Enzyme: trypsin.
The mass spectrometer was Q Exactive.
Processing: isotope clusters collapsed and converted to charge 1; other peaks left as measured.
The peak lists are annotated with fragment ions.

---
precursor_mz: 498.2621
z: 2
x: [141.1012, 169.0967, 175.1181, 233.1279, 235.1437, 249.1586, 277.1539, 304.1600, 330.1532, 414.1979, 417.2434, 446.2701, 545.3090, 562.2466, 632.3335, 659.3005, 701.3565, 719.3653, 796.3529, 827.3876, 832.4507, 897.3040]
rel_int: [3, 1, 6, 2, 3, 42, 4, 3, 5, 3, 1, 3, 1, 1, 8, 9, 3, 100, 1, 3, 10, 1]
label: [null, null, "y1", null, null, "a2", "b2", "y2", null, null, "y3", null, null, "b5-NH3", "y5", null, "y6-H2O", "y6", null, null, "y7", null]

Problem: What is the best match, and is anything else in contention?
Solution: YISSQIER (prob. 99%)

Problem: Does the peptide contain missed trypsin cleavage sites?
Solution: The peptide contains none.

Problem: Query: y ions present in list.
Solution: y1, y2, y3, y5, y6 and y7.